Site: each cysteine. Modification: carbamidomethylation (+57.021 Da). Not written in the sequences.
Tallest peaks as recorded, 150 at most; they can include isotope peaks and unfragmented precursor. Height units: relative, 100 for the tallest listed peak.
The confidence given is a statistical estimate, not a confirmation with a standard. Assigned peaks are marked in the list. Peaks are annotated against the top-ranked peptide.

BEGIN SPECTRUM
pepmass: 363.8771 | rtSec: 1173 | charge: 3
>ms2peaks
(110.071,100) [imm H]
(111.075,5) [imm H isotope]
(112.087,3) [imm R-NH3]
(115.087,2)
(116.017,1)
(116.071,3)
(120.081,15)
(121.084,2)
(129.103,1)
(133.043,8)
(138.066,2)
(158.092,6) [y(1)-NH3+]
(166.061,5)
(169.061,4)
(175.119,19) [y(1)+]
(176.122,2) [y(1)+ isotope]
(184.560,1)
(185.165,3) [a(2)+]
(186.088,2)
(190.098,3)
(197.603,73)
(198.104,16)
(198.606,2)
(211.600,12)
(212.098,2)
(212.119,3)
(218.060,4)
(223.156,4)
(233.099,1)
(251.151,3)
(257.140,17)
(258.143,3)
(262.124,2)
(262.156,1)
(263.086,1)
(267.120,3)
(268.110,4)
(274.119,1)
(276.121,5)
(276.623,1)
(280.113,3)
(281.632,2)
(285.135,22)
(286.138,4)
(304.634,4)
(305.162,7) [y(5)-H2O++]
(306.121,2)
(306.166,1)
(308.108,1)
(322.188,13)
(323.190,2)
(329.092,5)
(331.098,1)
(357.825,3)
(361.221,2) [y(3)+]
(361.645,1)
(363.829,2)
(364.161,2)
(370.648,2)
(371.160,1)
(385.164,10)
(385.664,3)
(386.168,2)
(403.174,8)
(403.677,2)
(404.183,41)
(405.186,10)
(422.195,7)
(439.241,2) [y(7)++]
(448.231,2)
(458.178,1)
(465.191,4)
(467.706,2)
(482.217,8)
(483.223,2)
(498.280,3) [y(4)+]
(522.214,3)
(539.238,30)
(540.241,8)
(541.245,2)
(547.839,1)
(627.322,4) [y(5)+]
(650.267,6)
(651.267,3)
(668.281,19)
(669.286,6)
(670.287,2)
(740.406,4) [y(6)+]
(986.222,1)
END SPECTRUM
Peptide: LVHIEHSVR
Confidence: 99%
Other candidates: nothing close
Formula: C48H80N16O13
Calculated monoisotopic mass: 1088.6091 Da
Precursor mass error: +0.4 ppm
Share of listed intensity explained: 26%
Protein: FYVE, RhoGEF and PH domain-containing protein 5 (FGD5, Q6ZNL6)
Taxon: Homo sapiens
Order taken from the database: L1-V2, S7-V8
Probable co-eluting peptide: HFHEGCFR (3+, m/z 363.83): b(2)+ 285.135, y(2)+ 322.188, b(3)+ 422.195, y(3)+ 482.217, y(4)+ 539.238, y(5)+ 668.281

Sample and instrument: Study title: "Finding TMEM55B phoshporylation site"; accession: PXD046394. Origin (species): Homo sapiens. The digesting enzyme was trypsin. These are HCD spectra acquired on Orbitrap Fusion Lumos.